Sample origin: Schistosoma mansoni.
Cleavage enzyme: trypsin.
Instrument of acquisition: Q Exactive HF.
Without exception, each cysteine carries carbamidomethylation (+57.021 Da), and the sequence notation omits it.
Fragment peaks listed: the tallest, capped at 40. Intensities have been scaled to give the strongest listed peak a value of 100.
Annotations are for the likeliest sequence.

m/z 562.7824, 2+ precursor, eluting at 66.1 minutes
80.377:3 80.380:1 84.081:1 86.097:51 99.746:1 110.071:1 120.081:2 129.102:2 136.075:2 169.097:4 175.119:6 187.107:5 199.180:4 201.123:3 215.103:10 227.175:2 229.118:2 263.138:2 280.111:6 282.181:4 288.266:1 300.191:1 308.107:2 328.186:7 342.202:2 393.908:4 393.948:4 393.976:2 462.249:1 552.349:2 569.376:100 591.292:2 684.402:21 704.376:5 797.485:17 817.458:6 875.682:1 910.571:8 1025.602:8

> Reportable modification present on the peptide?
No modification to report.

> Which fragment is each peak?
175.119 -> y1, 462.249 -> y4, 591.292 -> y5, 704.376 -> y6, 817.458 -> y7, 308.107 -> b2, 280.111 -> a2, 342.202 -> int. LEV, 86.097 -> imm L/I, 120.081 -> imm F

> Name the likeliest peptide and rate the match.
CFILEVMGR
Estimated probability: 99%
Probably co-isolated: VDILDPALLR, charge 2, m/z 562.84; its peaks: 215.103 -> b2, 328.186 -> b3, 569.376 -> y5, 684.402 -> y6, 797.485 -> y7, 910.571 -> y8, 1025.602 -> y9